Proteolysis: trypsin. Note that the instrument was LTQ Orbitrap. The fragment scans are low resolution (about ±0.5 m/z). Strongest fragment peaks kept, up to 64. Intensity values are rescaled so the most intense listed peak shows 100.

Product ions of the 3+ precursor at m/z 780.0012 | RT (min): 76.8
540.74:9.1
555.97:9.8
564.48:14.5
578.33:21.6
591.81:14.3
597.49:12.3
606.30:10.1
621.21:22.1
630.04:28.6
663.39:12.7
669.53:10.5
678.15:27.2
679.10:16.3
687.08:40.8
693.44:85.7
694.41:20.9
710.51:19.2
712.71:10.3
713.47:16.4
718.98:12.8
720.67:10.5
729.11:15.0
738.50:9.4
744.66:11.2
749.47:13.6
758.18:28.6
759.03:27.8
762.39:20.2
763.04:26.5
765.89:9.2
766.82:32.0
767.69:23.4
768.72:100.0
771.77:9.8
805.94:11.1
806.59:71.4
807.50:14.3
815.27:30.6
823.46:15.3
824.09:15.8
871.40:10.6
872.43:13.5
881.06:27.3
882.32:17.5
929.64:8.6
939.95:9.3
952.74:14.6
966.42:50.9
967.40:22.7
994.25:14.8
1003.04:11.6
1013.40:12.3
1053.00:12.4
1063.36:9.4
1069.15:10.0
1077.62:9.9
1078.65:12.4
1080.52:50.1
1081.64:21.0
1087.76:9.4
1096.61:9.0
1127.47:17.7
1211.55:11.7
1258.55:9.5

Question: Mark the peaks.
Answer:
578.33 → y5
693.44 → y6
806.59 → y7
966.42 → y8
1080.52 → y9
1211.55 → y10
606.30 → y10(2+)
663.39 → y11(2+)
729.11 → y12(2+)
815.27 → y14(2+)
871.40 → y15(2+)
939.95 → y16(2+)
1077.62 → y18(2+)
710.51 → b6
882.32 → b8
1013.40 → b9
1127.47 → b10
564.48 → b10(2+)
1258.55 → b11
630.04 → b11(2+)
687.08 → b12(2+)
766.82 → b13(2+)
823.46 → b14(2+)
881.06 → b15(2+)
1053.00 → b18(2+)
1096.61 → b19(2+)
749.47 → b7-H2O
597.49 → b5 or y10-H2O(2+)
694.41 → y6 isotope
807.50 → y7 isotope
967.40 → y8 isotope
1081.64 → y9 isotope

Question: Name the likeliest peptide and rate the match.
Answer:
* SPFQHIGDMNMNC[+57.0215]IDNETSK (confidence 0.99)

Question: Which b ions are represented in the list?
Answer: b6, b8, b9, b10, b11, b12, b13, b14, b15, b18 and b19.

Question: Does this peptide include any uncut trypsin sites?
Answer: Missed cleavages: none.

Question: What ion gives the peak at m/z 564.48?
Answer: At m/z 564.48: b10(2+), corresponding to the first 10 residues (SPFQHIGDMN), charge 2+.

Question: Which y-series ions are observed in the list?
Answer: y5, y6, y7, y8, y9, y10, y11, y12, y14, y15, y16 and y18.